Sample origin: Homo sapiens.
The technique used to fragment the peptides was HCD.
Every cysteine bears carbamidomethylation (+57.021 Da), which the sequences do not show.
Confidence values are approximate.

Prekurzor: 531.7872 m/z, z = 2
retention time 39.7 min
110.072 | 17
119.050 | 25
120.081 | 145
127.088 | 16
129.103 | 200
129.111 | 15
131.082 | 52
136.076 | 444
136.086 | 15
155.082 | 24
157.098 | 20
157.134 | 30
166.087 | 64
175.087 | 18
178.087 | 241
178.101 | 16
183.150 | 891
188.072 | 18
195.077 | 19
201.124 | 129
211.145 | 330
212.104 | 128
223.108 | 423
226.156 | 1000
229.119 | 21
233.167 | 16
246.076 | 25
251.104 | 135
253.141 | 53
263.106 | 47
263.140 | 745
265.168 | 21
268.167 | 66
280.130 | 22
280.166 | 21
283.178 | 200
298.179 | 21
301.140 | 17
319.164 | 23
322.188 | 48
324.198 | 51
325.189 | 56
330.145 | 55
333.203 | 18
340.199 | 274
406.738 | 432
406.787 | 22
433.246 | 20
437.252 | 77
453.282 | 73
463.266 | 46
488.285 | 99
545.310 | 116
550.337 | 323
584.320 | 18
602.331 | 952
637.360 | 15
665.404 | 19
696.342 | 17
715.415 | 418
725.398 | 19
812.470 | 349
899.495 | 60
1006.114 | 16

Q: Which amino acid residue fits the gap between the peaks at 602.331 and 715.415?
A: Observed 113.084, residue mass 113.084, matched to leucine or isoleucine (L/I).

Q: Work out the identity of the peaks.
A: 166.087 is y1 +F, 263.140 is y2 +P, 488.285 is y4 +PK, 545.310 is y5 +G, 602.331 is y6 +G, 715.415 is y7 +L, 812.470 is y8 +P, 406.738 is y8^2, 899.495 is y9 +S, 251.104 is b2 +YS, 330.145 is b3-H2O, 223.108 is a2, 127.088 is GP-CO internal, 155.082 is GP internal, 183.150 is PL-CO internal, 211.145 is PL internal, 212.104 is GGP internal, 226.156 is PK internal, 268.167 is PLG internal, 280.166 is SPL-H2O internal, 283.178 is GPK internal, 298.179 is SPL internal, 325.189 is PLGG internal, 340.199 is GGPK internal, 550.337 is PLGGPK internal, 120.081 is immonium F, 136.076 is immonium Y

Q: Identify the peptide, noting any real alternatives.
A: YSPLGGPKPF, 99%

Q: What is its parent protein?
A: Nuclear factor of activated T-cells, cytoplasmic 3 (NFATC3, Q12968), residues 97 to 106.

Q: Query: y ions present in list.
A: y1, y2, y4, y5, y6, y7, y8 and y9.

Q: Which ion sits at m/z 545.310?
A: m/z: 545.310 | Ion: y5 | Description: the last 5 residues (GPKPF), charge 1+